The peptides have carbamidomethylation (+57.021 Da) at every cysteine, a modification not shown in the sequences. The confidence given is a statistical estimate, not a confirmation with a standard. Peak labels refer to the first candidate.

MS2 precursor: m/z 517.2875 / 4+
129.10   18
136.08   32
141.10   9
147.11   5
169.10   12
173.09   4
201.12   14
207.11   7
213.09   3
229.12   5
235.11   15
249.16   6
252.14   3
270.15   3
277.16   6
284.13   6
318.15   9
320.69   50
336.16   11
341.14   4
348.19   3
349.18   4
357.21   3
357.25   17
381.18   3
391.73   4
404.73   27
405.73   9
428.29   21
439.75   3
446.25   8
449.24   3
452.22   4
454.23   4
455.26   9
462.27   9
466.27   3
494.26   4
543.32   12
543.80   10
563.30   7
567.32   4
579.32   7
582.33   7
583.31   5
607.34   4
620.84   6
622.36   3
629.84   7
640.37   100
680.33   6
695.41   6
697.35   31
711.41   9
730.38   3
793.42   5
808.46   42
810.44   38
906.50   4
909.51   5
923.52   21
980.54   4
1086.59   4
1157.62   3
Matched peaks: 129.10: y1-H2O | 136.08: immonium Y | 141.10: PA-CO internal | 147.11: y1 | 169.10: PA internal | 173.09: AT internal | 201.12: a2 | 207.11: YA-CO internal | 213.09: PD internal | 229.12: b2 | 235.11: YA internal | 249.16: LY-CO internal | 252.14: ATP-H2O internal | 270.15: ATP internal | 277.16: LY internal | 284.13: APD internal | 318.15: YAT-H2O internal | 320.69: y6++ | 336.16: YAT internal | 341.14: PEN internal | 348.19: LYA internal | 349.18: b6++ | 357.21: b3 | 357.25: y3 | 381.18: PAPD internal | 404.73: y8++ | 405.73: b7++ | 428.29: y4 | 446.25: y9-H2O++ | 449.24: LYAT internal | 452.22: PAPDA internal | 455.26: y9++ | 462.27: b8++ | 494.26: PDAPL internal | 543.32: y5 | 543.80: b9++ | 563.30: y11-H2O++ | 567.32: PENLL internal | 579.32: b10++ | 583.31: b5 | 620.84: b11-H2O++ | 622.36: y6-H2O | 629.84: b11++ | 640.37: y6 | 680.33: b6-NH3 | 697.35: b6 | 711.41: y7 | 730.38: PENLLY internal | 793.42: b7-NH3 | 808.46: y8 | 810.44: b7 | 906.50: b8-NH3 | 909.51: y9 | 923.52: b8 | 980.54: y10 | 1086.59: b9 | 1157.62: b10
Sequence: DLKPENLLYATPAPDAPLK (0.99)
Modifications: none
Formula: C95H152N22O29
Theoretical neutral mass: 2065.1096 Da
Precursor error: +5.5 ppm
Source protein: Calcium/calmodulin-dependent protein kinase type IV (CAMK4, Q16566)
Location: 164-182

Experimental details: Sample source (organism): Homo sapiens. The digest was prepared with trypsin. MS2 fragmentation method: HCD.